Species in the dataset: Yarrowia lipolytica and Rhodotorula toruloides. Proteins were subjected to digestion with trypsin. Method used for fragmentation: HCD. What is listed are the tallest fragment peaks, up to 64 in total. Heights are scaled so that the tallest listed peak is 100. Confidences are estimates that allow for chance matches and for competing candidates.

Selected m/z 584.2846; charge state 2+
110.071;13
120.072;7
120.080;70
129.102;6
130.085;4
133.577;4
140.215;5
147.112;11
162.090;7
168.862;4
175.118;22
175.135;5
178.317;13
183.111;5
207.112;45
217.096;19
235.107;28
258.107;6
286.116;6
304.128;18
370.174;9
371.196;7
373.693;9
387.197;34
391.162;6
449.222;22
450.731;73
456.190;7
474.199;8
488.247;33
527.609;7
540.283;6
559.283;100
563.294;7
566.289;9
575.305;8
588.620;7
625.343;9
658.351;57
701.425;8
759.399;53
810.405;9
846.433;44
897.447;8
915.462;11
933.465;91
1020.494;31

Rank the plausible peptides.
  FSSSTVATPDR (0.99)

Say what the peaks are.
120.080  immonium F
175.118  y1
207.112  a2
217.096  b2-H2O
235.107  b2
304.128  b3-H2O
370.174  y3-NH3
371.196  y7-H2O 2+
387.197  y3
391.162  b4-H2O
488.247  y4
559.283  y5
658.351  y6
759.399  y7
846.433  y8
915.462  y9-H2O
933.465  y9
1020.494  y10

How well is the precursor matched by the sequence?
A theoretical m/z of 584.2857 puts the error at -1.8 ppm.